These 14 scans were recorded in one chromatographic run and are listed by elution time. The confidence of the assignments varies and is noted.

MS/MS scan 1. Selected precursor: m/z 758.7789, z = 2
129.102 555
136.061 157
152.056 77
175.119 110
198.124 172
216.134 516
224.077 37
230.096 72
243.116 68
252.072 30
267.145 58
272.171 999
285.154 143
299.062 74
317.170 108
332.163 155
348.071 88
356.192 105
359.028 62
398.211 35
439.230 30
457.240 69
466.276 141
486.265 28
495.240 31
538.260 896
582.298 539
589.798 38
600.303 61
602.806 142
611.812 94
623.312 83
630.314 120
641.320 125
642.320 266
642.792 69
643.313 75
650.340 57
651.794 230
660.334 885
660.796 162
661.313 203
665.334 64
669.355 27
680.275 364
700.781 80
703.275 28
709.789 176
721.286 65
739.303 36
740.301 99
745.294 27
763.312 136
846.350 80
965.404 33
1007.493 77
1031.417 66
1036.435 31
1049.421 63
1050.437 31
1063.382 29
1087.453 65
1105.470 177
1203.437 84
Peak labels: 175.119 y1+, 198.124 b2-H2O+, 216.134 b2+, 272.171 y2+, 285.154 b3-H3PO4+, 356.192 b4-H3PO4+, 398.211 y4-H3PO4+, 457.240 b5-H3PO4+, 582.298 y6-H3PO4+, 680.275 y6+, 709.789 prec-H3PO4++, 739.303 b7-H3PO4+, 763.312 y7-H3PO4+, 965.404 y9-H3PO4+, 1036.435 y10-H3PO4+, 1063.382 y9+, 1203.437 y11-H3PO4+
Sequence: SKS(+79.97)ATTT(+79.97)PSGS(+79.97)PR (prob. 95%)
PTMs: phosphorylation on S3, phosphorylation on T7 and phosphorylation on S11 | Chemical formula: C51H92N17O30P3

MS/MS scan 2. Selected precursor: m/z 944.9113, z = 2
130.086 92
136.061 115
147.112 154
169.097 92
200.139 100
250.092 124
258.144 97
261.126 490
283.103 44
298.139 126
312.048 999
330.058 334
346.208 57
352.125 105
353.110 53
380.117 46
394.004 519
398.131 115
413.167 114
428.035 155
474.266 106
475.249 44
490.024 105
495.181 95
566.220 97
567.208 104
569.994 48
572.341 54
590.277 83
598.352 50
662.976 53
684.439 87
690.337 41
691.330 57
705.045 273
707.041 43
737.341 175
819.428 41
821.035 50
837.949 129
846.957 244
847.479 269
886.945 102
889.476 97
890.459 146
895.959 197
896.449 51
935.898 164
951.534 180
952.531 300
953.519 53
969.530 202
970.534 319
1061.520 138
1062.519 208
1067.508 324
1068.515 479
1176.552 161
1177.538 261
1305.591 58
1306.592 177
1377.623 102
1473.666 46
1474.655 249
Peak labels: 130.086 y1-NH3+, 147.112 y1+, 258.144 y2-NH3+, 283.103 b3-H2O+, 298.139 internal-PAE, 346.208 y3+, 398.131 b4-NH3+, 413.167 internal-PAED, 475.249 y4+, 495.181 b5-NH3+, 566.220 b6-NH3+, 590.277 y5+, 691.330 y6+, 819.428 y7+, 890.459 y8+, 935.898 prec-H2O++, 1062.519 y10+, 1177.538 y11+, 1306.592 y12+, 1377.623 y13+, 1474.655 y14+
Sequence: DANNPAEDGDAKTDQ(+0.98)AQK (prob. 85%); or DANNPAEDGDAKTDQAQ(+0.98)K (prob. 10%)
PTMs: deamidation on Q15 | Chemical formula: C74H117N23O35

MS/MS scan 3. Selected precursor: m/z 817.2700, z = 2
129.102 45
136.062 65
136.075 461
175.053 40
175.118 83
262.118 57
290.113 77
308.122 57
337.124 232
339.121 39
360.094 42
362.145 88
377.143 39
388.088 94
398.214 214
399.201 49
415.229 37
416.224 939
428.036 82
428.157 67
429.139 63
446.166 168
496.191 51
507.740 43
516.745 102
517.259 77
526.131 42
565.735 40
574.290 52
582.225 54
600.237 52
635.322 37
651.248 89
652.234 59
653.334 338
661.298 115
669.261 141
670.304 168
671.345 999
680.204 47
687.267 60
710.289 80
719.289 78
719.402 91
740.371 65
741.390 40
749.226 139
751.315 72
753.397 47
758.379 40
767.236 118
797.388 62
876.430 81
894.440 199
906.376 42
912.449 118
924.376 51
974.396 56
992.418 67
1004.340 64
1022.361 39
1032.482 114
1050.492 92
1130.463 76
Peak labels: 136.075 Imm-Y, 175.118 y1+, 290.113 b3-H2O+, 308.122 b3+, 377.143 b4-H3PO4+, 388.088 internal-GYS(+79.97), 398.214 y4-H2O+, 399.201 y4-NH3+, 416.224 y4+, 574.290 y6+, 653.334 y7-H2O+, 671.345 y7+, 740.371 y8-H3PO4+, 797.388 y9-H3PO4+, 894.440 y10-H3PO4+, 992.418 y10+
Sequence: SGYS(+79.97)S(+79.97)PGS(+79.97)PGTPGSR (prob. 65%); or S(+79.97)GYSS(+79.97)PGS(+79.97)PGTPGSR (prob. 30%)

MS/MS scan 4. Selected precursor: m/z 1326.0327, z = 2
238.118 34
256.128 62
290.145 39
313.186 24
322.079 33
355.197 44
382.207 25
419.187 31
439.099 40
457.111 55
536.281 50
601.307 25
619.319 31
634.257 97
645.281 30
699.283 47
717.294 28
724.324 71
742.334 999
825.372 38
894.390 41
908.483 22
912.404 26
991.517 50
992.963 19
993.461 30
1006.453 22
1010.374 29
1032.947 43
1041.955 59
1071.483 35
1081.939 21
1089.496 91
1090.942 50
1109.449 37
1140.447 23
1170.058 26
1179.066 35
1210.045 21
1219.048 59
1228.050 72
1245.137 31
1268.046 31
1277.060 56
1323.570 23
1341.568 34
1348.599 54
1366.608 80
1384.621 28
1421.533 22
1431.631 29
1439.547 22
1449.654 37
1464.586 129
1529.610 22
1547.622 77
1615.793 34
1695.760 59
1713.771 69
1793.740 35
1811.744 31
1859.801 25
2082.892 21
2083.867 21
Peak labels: 256.128 b3-H2O+, 290.145 y2+, 313.186 internal-PSK, 322.079 internal-PGS(+79.97), 355.197 b4-H2O+, 419.187 y3+, 634.257 b12-NH3++, 645.281 y5+, 724.324 y6-H2O+, 742.334 y6+, 825.372 y7-H3PO4+, 908.483 b10-H3PO4+, 912.404 y8-H3PO4+, 1006.453 b10+, 1010.374 y8+, 1089.496 b11-H3PO4+, 1090.942 y19-H3PO4++, 1109.449 y9+, 1366.608 y12-H3PO4+, 1464.586 y12+, 1547.622 y13-H3PO4+, 1811.744 b17-H3PO4+, 1859.801 y16-H3PO4+
Sequence: ATTVPGS(+79.97)PSKT(+79.97)PEEVST(+79.97)PPEEDR (prob. 75%); or ATT(+79.97)VPGSPSKT(+79.97)PEEVST(+79.97)PPEEDR (prob. 5%)

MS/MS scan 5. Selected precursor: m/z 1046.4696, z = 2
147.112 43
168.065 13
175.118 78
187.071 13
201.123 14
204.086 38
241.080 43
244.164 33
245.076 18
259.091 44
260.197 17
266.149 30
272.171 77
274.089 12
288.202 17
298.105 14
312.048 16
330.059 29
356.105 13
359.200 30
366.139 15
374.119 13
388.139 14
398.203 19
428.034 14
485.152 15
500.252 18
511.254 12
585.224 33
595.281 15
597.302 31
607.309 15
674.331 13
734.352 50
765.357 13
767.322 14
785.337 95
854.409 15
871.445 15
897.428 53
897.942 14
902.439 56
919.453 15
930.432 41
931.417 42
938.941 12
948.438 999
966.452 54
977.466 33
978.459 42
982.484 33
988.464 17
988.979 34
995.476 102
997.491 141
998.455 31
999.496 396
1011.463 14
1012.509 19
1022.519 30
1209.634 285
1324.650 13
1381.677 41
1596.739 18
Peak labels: 175.118 y1+, 201.123 b2+, 266.149 internal-PPA, 398.203 b4-H3PO4+, 500.252 y9++, 597.302 y5+, 734.352 y6+, 785.337 b8-H3PO4+, 854.409 y16-NH3++, 897.428 y17-H3PO4++, 902.439 y8+, 982.484 y9-NH3+, 995.476 b10-H3PO4+, 997.491 prec-H3PO4++, 999.496 y9+, 1209.634 y11+, 1324.650 y12+, 1381.677 y13+
Sequence: SLS(+79.97)QSQGDPLPPAHTGTYR (prob. 55%); or SLSQS(+79.97)QGDPLPPAHTGTYR (prob. 45%)

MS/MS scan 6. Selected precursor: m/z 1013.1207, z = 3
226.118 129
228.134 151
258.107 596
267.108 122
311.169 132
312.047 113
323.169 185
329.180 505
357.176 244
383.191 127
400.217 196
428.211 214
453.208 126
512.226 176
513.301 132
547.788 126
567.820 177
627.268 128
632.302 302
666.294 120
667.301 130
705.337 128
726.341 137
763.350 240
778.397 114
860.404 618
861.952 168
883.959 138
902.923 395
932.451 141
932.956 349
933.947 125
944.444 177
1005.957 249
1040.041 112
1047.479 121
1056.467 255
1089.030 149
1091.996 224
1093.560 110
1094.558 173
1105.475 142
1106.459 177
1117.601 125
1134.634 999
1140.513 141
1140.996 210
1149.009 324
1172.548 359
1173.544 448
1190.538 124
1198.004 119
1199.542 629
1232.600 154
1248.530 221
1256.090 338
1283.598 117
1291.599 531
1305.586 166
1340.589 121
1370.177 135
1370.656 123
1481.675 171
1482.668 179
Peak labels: 228.134 internal-GVA, 258.107 b3+, 329.180 a4+, 357.176 b4+, 400.217 a5+, 428.211 b5+, 453.208 y3+, 627.268 y5+, 726.341 y6+, 1005.957 y20-H3PO4++, 1056.467 y21-H3PO4++, 1091.996 y22-H3PO4++, 1105.475 y21++, 1106.459 y9+, 1140.996 y22++, 1149.009 y23-H3PO4++, 1198.004 y23++, 1199.542 y24-H3PO4++, 1248.530 y24++, 1256.090 y25-H3PO4++, 1291.599 y26-H3PO4++, 1340.589 y26++
Sequence: AEGVALTNATGAVESTSQAGDRGS(+79.97)VSSYDR via the M+1 peak (prob. 55%); or AEGVALTNATGAVESTS(+79.97)QAGDRGSVSSYDR via the M+1 peak (prob. 15%); or AEGVALTNATGAVES(+79.97)TSQAGDRGSVSSYDR via the M+1 peak (prob. 15%); or AEGVALTNATGAVEST(+79.97)SQAGDRGSVSSYDR via the M+1 peak (prob. 5%)

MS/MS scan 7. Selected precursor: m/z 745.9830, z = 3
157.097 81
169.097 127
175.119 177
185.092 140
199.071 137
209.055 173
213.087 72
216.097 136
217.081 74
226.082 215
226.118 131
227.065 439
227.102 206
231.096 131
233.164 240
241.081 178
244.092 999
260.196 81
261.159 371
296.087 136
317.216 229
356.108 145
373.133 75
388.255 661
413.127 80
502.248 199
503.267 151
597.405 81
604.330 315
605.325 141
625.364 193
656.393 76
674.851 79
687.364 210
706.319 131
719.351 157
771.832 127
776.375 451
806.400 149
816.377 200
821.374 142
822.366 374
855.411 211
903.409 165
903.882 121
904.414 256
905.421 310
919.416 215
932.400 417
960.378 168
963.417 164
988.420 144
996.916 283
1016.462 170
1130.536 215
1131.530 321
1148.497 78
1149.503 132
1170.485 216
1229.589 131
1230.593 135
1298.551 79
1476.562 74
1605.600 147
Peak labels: 199.071 internal-DT-H2O, 216.097 a2+, 217.081 internal-DT, 226.082 b2-H2O+, 227.065 b2-NH3+, 244.092 b2+, 260.196 y2+, 317.216 y3+, 356.108 b3-NH3+, 373.133 b3+, 388.255 y4+, 413.127 b4-NH3+, 604.330 y6+, 706.319 y13++, 719.351 y7+, 771.832 y14++, 776.375 y8+, 822.366 y15++, 903.882 y16++, 905.421 y9+, 932.400 y17++, 988.420 y18-NH3++, 996.916 y18++, 1016.462 y10-NH3+, 1170.485 y11+, 1298.551 y12+
Sequence: DQEGYTMLQDQEGDTDAGLK + a sodium ion in place of a proton (+21.982 Da) (site open) (prob. 90%)

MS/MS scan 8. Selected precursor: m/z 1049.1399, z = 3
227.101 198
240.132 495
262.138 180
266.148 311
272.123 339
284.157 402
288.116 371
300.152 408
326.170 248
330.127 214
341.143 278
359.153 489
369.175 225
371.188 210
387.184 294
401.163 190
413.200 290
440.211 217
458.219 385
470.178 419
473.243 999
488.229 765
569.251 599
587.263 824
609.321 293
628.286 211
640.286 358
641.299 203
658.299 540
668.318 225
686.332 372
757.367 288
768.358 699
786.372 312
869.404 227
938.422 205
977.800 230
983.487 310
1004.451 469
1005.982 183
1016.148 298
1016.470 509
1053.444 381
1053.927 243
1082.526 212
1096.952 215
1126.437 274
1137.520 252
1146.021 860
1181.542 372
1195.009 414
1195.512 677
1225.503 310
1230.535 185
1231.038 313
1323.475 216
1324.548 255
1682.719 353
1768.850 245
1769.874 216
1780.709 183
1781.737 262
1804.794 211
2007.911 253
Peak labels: 272.123 b3+, 473.243 y5+, 768.358 y8-H2O+, 786.372 y8+, 869.404 y9-H3PO4+, 1005.982 y18++, 1016.148 prec-H3PO4+++, 1230.535 b11-NH3+
Sequence: EAAT(+79.97)LEGERPLLMEVEKNST(+79.97)PSEPGSGR via the M+1 peak (prob. 25%); or EAATLEGERPLLMEVEKNS(+79.97)T(+79.97)PSEPGSGR via the M+1 peak (prob. 10%); or EAAT(+79.97)LEGERPLLMEVEKNSTPS(+79.97)EPGSGR via the M+1 peak (prob. 5%); or EAAT(+79.97)LEGERPLLMEVEKNS(+79.97)TPSEPGSGR via the M+1 peak (prob. 5%)

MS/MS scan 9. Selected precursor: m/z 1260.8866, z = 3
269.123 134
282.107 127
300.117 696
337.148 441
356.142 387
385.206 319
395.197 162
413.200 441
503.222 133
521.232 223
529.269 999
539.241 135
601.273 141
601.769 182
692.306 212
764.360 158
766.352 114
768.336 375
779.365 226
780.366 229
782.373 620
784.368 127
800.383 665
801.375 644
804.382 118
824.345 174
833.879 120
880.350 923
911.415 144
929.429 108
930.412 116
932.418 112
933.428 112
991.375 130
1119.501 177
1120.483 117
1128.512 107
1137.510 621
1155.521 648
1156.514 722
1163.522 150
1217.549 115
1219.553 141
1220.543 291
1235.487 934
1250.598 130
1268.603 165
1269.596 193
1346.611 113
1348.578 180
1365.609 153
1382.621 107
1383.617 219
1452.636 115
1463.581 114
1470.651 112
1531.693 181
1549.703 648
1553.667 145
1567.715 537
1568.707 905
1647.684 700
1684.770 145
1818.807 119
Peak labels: 282.107 internal-PSD-H2O, 300.117 internal-PSD, 337.148 b3-H2O+, 356.142 internal-PEE, 413.200 internal-PSDL, 521.232 b5-H2O+, 529.269 y4+, 539.241 b5+, 782.373 y7-H3PO4+, 804.382 b8+, 824.345 y14++, 880.350 y7+, 911.415 y8-H3PO4+, 991.375 y8-H2O+, 1137.510 y10-H3PO4+, 1219.553 b12+, 1235.487 y10+, 1250.598 y11-H3PO4+, 1348.578 y11+, 1382.621 b13+, 1383.617 b13+ 13C, 1452.636 b14-NH3+, 1463.581 y12+, 1549.703 y14-H3PO4+, 1553.667 b15-NH3+, 1647.684 y14+
Sequence: EPQPSPPAQETGYSTLAQSYPSDLPEEPSS(+79.97)PQER via the M+1 peak (prob. 70%); or EPQPSPPAQETGYSTLAQSYPSDLPEEPS(+79.97)SPQER via the M+1 peak (prob. 15%)

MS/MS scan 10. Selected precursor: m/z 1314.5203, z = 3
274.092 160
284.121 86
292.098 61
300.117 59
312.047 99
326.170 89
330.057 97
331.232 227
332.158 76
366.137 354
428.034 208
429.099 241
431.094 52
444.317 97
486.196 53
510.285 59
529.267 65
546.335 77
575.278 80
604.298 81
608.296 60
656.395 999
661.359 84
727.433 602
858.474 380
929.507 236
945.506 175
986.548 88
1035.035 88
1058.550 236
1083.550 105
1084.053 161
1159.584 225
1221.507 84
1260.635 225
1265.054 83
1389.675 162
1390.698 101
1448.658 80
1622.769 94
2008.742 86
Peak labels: 284.121 internal-APD, 326.170 internal-PDI, 331.232 y3+, 444.317 y4+, 656.395 y6+, 727.433 y7+, 858.474 y8+, 929.507 y9+, 1058.550 y10+, 1159.584 y11+, 1260.635 y12+, 1389.675 y13+
Sequence: IDEPST(+79.97)PYHSM(+15.99)MGDDEDAC(+57.02)SDTETTEAMAPDILAK via the M+2 peak (prob. 30%); or IDEPS(+79.97)TPYHSM(+15.99)MGDDEDAC(+57.02)SDTETTEAMAPDILAK via the M+2 peak (prob. 15%); or IDEPS(+79.97)TPYHSMM(+15.99)GDDEDAC(+57.02)SDTETTEAMAPDILAK via the M+2 peak (prob. 15%); or IDEPSTPYHSM(+15.99)MGDDEDAC(+57.02)S(+79.97)DTETTEAMAPDILAK via the M+2 peak (prob. 10%)

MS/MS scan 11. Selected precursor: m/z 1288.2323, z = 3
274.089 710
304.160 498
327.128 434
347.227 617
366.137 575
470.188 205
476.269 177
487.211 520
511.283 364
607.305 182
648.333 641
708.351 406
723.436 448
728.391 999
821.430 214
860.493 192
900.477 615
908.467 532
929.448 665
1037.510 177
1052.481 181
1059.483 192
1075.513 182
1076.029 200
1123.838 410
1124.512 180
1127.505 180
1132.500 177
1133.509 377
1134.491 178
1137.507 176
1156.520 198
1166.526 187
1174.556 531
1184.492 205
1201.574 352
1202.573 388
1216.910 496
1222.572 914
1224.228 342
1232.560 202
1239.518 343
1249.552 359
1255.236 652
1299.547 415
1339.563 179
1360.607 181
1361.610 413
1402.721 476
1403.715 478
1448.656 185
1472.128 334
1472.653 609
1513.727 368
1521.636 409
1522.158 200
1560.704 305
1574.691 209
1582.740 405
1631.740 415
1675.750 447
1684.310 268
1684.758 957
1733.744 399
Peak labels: 304.160 y5++, 347.227 y3+, 476.269 y4+, 511.283 b5+, 607.305 y5+, 708.351 y6+, 723.436 b7+, 821.430 y7+, 860.493 b8+, 908.467 y8+, 929.448 b17-H3PO4++, 1037.510 y9+, 1075.513 b19-H3PO4++, 1124.512 b19++, 1174.556 y10+, 1255.236 prec-H3PO4+++, 1402.721 b13+, 1403.715 b13+ 13C, 1472.128 b26-H3PO4++
Sequence: VAKPDLVHQEAVDKEES(+79.97)YESS(+79.97)GEHESLTMESLK via the M+1 peak (prob. 50%); or VAKPDLVHQEAVDKEES(+79.97)YES(+79.97)SGEHESLTMESLK via the M+1 peak (prob. 30%)

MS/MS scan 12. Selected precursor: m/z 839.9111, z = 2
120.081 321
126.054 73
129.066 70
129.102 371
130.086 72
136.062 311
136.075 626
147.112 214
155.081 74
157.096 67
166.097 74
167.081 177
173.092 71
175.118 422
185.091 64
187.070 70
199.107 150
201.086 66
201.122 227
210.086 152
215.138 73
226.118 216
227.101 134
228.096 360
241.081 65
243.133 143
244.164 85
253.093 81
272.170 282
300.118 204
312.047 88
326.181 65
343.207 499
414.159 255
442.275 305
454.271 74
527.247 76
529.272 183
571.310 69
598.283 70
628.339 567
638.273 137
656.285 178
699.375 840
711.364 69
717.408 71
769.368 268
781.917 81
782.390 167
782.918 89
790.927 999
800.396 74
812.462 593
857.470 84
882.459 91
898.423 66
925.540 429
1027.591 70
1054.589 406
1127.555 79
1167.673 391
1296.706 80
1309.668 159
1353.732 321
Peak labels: 129.066 internal-AG, 175.118 y1+, 187.070 internal-GE, 215.138 internal-EL-CO, 228.096 b3-H3PO4+, 243.133 internal-EL, 326.181 y3-NH3+, 343.207 y3+, 414.159 b5-H3PO4+, 442.275 y4+, 454.271 y9-H2O++, 527.247 b6-H3PO4+, 571.310 y5+, 628.339 y6+, 656.285 b7-H3PO4+, 699.375 y7+, 769.368 b8-H3PO4+, 790.927 prec-H3PO4++, 812.462 y8+, 882.459 b9-H3PO4+, 925.540 y9+, 1054.589 y10+, 1167.673 y11+, 1296.706 y12+, 1353.732 y13+
Sequence: S(+79.97)SAGELELLAGEVPAR (prob. 70%); or SS(+79.97)AGELELLAGEVPAR (prob. 30%)

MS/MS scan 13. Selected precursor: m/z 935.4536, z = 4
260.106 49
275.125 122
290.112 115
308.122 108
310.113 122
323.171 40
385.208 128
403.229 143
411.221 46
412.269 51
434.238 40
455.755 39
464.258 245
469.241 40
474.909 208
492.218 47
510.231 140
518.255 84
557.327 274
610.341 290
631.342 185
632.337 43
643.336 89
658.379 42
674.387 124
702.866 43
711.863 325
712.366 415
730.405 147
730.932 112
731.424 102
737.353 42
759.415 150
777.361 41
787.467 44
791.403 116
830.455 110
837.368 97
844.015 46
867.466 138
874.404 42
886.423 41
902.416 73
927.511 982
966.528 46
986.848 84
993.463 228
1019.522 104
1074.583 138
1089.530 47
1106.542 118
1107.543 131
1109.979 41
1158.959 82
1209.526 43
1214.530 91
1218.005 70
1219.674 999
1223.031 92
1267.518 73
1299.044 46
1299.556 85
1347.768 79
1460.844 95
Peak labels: 290.112 b3-H2O+, 308.122 b3+, 403.229 y3+, 434.238 y7++, 518.255 y4+, 610.341 y11++, 631.342 y5+, 674.387 y12++, 730.405 y6+, 730.932 y13++, 787.467 y14++, 844.015 y15++, 867.466 y7+, 966.528 y8+, 1219.674 y11+, 1299.556 b22-H2O++, 1347.768 y12+, 1460.844 y13+
Sequence: GSYM(+15.99)EVEDNRS(+79.97)QVETDDLILKPGVVHVIDIDR via the M+1 peak (prob. 45%); or GSYM(+15.99)EVEDNRSQVET(+79.97)DDLILKPGVVHVIDIDR via the M+1 peak (prob. 25%); or GS(+79.97)YM(+15.99)EVEDNRSQVETDDLILKPGVVHVIDIDR via the M+1 peak (prob. 15%)

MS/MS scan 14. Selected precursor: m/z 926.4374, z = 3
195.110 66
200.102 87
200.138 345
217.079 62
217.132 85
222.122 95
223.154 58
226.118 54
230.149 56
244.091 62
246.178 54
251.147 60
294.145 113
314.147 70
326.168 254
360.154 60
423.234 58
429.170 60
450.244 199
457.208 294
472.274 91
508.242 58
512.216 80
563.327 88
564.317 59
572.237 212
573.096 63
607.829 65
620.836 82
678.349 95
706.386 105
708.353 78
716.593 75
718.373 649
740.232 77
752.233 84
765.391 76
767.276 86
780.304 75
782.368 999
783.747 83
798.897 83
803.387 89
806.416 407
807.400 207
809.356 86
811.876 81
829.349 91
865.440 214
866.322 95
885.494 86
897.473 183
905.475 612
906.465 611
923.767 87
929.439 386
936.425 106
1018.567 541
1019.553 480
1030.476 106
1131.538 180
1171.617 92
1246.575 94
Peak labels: 200.102 b2+, 223.154 internal-LH-CO, 230.149 y2-CH4SO+, 244.091 internal-DQ, 251.147 internal-LH, 294.145 y2+, 326.168 internal-PLD, 450.244 b4+, 457.208 y3+, 563.327 b5+, 572.237 y4+, 678.349 b6+, 718.373 y6-CH4SO+, 782.368 y6+, 806.416 b7+, 865.440 y7-CH4SO+, 905.475 b8+, 929.439 y7+, 1018.567 b9+, 1030.476 y8+, 1131.538 y9+
Sequence: AQLHLDQVLTS(+79.97)PFNTTFPLDYM(+15.99)K via the M+2 peak (prob. 70%); or AQLHLDQVLT(+79.97)SPFN(+0.98)TTFPLDYM(+15.99)K via the M+1 peak (prob. 15%); or AQLHLDQVLT(+79.97)SPFNTTFPLDYM(+15.99)K via the M+2 peak (prob. 5%)

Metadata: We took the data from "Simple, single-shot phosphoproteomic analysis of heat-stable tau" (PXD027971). Species listed for the study: Macaca mulatta and Rattus norvegicus. Conditions of this sample: material: dorsolateral prefrontal cortex; time: 25.3 years of age; age group: aged; extract: heat-stable fraction, TiO2 phosphopeptide enrichment. For digestion, trypsin was used. Analysis was carried out on Q Exactive.